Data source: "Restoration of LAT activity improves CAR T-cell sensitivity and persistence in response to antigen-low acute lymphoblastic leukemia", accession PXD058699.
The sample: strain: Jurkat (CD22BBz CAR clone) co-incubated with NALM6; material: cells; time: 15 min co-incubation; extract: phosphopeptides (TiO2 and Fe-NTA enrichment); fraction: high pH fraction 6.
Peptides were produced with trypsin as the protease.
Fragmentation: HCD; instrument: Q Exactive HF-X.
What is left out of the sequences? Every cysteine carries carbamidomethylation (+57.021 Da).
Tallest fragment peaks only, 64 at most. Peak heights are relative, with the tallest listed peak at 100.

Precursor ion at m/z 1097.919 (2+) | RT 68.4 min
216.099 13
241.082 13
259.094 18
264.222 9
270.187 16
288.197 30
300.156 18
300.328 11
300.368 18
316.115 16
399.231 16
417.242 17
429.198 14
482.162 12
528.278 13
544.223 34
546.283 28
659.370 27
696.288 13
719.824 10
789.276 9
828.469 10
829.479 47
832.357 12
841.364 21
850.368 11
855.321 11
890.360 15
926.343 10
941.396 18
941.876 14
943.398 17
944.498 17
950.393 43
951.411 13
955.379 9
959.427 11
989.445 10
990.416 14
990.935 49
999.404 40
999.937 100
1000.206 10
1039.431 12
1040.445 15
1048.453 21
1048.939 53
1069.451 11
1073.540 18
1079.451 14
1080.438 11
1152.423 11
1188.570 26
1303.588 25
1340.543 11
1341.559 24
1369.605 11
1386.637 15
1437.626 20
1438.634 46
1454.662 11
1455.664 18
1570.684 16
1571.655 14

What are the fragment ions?
270.187 is y(2)-H2O+, 288.197 is y(2)+, 300.156 is b(3)+, 316.115 is internal GEE, 399.231 is y(3)-H2O+, 417.242 is y(3)+, 429.198 is b(4)+, 528.278 is y(4)-H2O+, 544.223 is b(5)+, 546.283 is y(4)+, 659.370 is y(5)+, 829.479 is y(7)+, 944.498 is y(8)+, 1048.939 is parent-H3PO4++, 1073.540 is y(9)+, 1188.570 is y(10)+, 1303.588 is y(11)+, 1386.637 is y(12)-H3PO4+

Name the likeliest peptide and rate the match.
IGEEDS[+79.9663]T[+79.9663]DDEDGLLEEHK[+4.0251], probability 99%

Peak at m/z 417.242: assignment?
m/z 417.242 corresponds to y(3)+, i.e. the last 3 residues (EHK), charge 1+.

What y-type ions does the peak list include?
y2, y3, y4, y5, y7, y8, y9, y10 and y11.

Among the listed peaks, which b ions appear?
b3, b4 and b5.

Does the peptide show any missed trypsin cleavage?
Missed sites: 0.